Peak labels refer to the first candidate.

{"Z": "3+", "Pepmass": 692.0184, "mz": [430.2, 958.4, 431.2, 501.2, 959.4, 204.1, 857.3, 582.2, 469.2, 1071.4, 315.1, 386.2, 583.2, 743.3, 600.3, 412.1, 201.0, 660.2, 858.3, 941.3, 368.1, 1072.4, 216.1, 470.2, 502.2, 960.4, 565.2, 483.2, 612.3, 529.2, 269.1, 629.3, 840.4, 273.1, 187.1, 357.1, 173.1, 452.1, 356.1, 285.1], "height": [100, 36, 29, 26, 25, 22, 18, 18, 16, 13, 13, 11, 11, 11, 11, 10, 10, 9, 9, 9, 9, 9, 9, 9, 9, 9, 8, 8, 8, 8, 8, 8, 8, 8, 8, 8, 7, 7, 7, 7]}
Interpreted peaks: 204.1: y2 +GK, 430.2: y4 +PE, 501.2: y5 +A, 629.3: y6 +Q, 743.3: y7 +N, 857.3: y8 +N, 958.4: y9 +T, 1071.4: y10 +I, 201.0: b2 +LS, 386.2: b4 +NA, 600.3: b6 +TI, 187.1: y2-NH3, 412.1: y4-H2O, 483.2: y5-H2O, 612.3: y6-NH3, 840.4: y8-NH3, 941.3: y9-NH3, 368.1: b4-H2O, 469.2: b5-H2O, 582.2: b6-H2O, 173.1: a2, 431.2: y4 M+1, 858.3: y8 M+1, 959.4: y9 M+1, 1072.4: y10 M+1
Top hit: LSNATITNSTITNNQAPEGK [0.99]
Mods: none
Theoretical neutral mass: 2073.0338 Da
Precursor error: -0.2 ppm
Explained intensity: 77%
Bond coverage: 11 of 19
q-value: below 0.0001
From protein: Periplasmic protein TonB links inner and outer membranes-like (Tery_2593, Q111N4)
Residues: 235-254
Neutral mass: 2073.033 Da

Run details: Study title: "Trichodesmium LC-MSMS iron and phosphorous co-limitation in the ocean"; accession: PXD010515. The specimen is from Trichodesmium erythraeum IMS101. Sample conditions: strain: IMS101. Enzyme used for proteolysis: trypsin. Instrument: Orbitrap Fusion. Fragments were measured at unit resolution, so match them within 0.5 m/z.